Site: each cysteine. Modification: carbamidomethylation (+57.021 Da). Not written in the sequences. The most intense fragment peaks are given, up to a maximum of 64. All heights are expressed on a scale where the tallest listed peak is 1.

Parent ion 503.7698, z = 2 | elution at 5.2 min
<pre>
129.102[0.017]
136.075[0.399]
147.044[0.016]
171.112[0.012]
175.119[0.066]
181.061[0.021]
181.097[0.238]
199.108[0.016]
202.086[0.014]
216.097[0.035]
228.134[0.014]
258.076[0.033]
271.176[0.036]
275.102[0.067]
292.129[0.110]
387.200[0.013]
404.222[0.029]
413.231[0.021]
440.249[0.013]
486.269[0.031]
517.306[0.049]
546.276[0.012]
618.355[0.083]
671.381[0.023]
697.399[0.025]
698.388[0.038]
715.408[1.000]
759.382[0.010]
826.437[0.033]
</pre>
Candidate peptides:
* YQPTIQTR [99%]
Modifications: none | Error: +0.7 ppm | Explained intensity: 89% | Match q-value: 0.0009
Ion assignments: {"y_1+": 175.119, "y_3+": 404.222, "y_4+": 517.306, "y_5+": 618.355, "y_6+": 715.408, "b_2+": 292.129, "y_3-NH3+": 387.200, "y_6-H2O+": 697.399, "y_6-NH3+": 698.388, "y_7-NH3+": 826.437, "y_7-H2O++": 413.231, "b_2-NH3+": 275.102, "int PT-CO": 171.112, "int PT-H2O": 181.097, "int PT": 199.108, "int QPTI": 440.249, "imm(Y)": 136.075}

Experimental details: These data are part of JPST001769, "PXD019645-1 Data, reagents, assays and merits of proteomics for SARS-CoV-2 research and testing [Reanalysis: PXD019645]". Protease for the digest: trypsin. The measurements were made on Orbitrap Fusion Lumos.